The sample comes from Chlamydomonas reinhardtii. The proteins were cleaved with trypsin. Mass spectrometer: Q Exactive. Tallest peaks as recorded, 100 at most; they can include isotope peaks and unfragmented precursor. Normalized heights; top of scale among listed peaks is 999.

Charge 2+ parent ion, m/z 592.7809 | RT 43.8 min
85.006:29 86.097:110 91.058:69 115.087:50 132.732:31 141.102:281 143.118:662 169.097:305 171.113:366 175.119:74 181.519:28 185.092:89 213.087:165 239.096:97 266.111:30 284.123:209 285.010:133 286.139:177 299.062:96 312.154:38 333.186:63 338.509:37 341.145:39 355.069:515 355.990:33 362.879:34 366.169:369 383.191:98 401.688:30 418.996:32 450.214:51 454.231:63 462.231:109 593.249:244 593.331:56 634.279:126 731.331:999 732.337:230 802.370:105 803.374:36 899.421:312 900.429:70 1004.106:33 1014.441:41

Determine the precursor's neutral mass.
Result 1183.547 Da; calc: (m/z − 1.00728) × 2.

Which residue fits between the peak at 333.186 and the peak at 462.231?
The peaks are 129.045 apart, matching glutamate (E) with residue mass 129.043.

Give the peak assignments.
[(86.097, "imm(L/I)"), (141.102, "internal PA-CO"), (143.118, "a2"), (169.097, "internal PA"), (171.113, "b2"), (175.119, "y1"), (185.092, "internal DP-CO"), (213.087, "internal DP"), (284.123, "internal DPA"), (286.139, "b3"), (333.186, "y3"), (341.145, "internal APGD"), (366.169, "y7^2"), (383.191, "b4"), (401.688, "y8^2"), (450.214, "y9^2"), (454.231, "b5"), (462.231, "y4"), (634.279, "y6"), (731.331, "y7"), (732.337, "y7 M+1"), (802.370, "y8"), (803.374, "y8 M+1"), (899.421, "y9"), (900.429, "y9 M+1"), (1014.441, "y10")]

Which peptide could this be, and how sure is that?
GIDPAPGDESAR
Confidence: 99%
Alternative assignments: none

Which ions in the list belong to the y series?
y1, y3, y4, y6, y7, y8, y9 and y10.

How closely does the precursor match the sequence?
Against the calculated m/z of 592.7807, the error is +0.3 ppm.

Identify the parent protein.
Large ribosomal subunit protein bL21m (CHLRE_09g388550v5, A0A2K3DDN8), residues 317 to 328.